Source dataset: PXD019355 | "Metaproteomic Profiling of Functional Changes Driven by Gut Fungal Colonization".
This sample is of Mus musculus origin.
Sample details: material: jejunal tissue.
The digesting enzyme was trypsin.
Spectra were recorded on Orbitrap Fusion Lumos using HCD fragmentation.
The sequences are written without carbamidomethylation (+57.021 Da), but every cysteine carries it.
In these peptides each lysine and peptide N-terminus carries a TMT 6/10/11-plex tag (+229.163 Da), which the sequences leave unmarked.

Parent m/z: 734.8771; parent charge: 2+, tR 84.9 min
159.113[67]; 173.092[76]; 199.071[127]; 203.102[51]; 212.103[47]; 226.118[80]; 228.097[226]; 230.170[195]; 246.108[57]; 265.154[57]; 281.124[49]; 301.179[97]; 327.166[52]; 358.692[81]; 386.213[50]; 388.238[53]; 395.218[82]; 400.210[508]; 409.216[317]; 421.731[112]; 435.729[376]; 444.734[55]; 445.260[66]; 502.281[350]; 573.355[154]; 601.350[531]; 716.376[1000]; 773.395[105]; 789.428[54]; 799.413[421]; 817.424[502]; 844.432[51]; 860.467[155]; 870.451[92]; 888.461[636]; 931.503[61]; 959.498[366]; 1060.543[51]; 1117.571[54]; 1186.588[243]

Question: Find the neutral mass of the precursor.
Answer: First m/z − 1.00728, then × 2: 1467.740 Da.

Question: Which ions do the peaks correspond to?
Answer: 716.38 [b6]; 888.46 [b8]; 601.35 [b5]; 817.42 [b7]; 799.41 [b7-18]; 959.50 [b9]; 502.28 [b4]; 1186.59 [b12-18]; 228.10 [TGS-18 internal]; 230.17 [tag ion]; 860.47 [a8]; 573.36 [a5]; 870.45 [b8-18]; 173.09 [TA internal]; 445.26 [b3]; 931.50 [a9]; 265.15 [y2]; 246.11 [TGS internal]; 789.43 [a7]; 1117.57 [b11]; 388.24 [b2]; 1060.54 [b10]

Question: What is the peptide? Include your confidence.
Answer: GTGGVDTAATGSVF
Posterior probability: 0.99
Other contenders: none in contention

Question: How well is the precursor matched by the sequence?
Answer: The calculated m/z is 734.8777, so the error is -0.8 ppm.

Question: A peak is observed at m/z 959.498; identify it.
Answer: m/z 959.498 is assigned as b9, that is, the first 9 residues (GTGGVDTAA), charge 1+.

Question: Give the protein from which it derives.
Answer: Creatine kinase U-type, mitochondrial (Ckmt1, P30275), residues 355 to 368.

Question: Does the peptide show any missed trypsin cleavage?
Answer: No site was missed.